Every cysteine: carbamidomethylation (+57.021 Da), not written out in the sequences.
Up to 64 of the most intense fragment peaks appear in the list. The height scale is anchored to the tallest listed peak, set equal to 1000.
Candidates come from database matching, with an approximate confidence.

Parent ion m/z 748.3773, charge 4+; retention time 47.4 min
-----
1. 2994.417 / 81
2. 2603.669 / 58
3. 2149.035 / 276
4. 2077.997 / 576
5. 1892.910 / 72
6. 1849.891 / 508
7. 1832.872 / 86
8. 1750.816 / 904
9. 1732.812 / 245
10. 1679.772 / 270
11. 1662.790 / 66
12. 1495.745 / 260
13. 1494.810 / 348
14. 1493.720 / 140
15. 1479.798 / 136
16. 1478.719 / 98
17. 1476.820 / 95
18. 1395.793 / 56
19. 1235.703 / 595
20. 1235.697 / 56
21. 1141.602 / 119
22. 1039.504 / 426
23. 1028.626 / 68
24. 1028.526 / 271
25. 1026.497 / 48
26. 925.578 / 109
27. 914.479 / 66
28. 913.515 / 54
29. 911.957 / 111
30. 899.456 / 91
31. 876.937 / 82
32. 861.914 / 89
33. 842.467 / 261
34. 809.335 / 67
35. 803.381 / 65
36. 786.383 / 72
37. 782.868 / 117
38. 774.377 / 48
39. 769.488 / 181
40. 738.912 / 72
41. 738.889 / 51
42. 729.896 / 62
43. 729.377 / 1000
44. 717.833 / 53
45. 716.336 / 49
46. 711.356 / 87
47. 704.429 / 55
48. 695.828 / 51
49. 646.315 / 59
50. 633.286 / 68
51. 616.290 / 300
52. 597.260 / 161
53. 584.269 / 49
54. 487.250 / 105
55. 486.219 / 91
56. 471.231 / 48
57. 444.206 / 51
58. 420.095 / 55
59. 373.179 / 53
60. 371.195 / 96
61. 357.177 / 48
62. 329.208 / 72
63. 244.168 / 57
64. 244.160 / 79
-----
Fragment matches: y2 = 244.17; y4 = 487.25; y5 = 616.29; y6 = 729.38; y7 = 842.47; y9 = 1028.53; y10 = 1141.60; b6 = 597.26; b8 = 809.34; b15^2+ = 782.87; b16 = 1679.77; b17 = 1750.82; b17^3+ = 584.27; b18 = 1849.89; b20 = 2078.00; b20^2+ = 1039.50; b21 = 2149.04; y6-H2O = 711.36; y14-H2O = 1495.75; b15-NH3^2+ = 774.38; b17-H2O = 1732.81; b18-NH3 = 1832.87; int DQI = 357.18; int DQIS = 444.21; int LEQD = 486.22
Putative peptide: SVSEGHPDKIADQISDAVLDAILEQDPK, highly likely, 90%
Precursor error: -2.6 ppm | Share of listed intensity explained: 63% | Bonds covered: 13 of 27 | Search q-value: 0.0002 | Protein: S-adenosylmethionine synthase (metK, P0A819) | Taxon: Escherichia coli

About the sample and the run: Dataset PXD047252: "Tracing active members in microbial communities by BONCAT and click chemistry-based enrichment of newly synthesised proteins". The study's record names Saccharomyces cerevisiae and Escherichia coli str. K-12 substr. W3110. Experimental condition: extract: newly synthesised protein eluate (amino acid-blocked streptavidin beads). The enzyme used for digestion was trypsin. Measured on Bruker Daltonics timsTOF series.